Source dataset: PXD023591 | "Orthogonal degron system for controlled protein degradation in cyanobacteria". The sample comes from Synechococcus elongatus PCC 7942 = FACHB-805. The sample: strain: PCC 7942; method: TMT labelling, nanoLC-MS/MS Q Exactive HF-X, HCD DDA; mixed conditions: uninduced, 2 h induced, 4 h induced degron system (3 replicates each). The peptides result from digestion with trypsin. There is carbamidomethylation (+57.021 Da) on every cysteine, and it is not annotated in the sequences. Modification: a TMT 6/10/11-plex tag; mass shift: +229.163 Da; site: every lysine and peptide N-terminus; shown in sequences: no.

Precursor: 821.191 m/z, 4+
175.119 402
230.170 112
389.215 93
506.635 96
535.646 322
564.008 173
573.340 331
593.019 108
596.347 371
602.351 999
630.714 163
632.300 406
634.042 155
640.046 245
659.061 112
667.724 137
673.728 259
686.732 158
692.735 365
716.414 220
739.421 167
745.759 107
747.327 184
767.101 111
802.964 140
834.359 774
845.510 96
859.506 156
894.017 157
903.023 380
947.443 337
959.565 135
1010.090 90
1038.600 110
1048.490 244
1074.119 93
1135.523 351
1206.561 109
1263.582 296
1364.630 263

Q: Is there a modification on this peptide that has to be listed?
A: No modifications to list.

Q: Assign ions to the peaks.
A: y1 (175.12), whole tag (230.17), y3 (389.22), b8^3 (506.64), b9^3 (535.65), b10^3 (573.34), b11^3 (602.35), y5 (632.30), b12^3 (640.05), b13^3 (673.73), b14^3 (692.74), b15^3 (716.41), y6 (747.33), b9^2 (802.96), y7 (834.36), b10^2 (859.51), b11-H2O^2 (894.02), b11^2 (903.02), y8 (947.44), b12^2 (959.57), b13^2 (1010.09), b14^2 (1038.60), y9 (1048.49), b15^2 (1074.12), y10 (1135.52), y11 (1206.56), y12 (1263.58), y13 (1364.63)

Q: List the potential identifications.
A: DKGSGKEQSISITGASTLSDNEVDR, 99%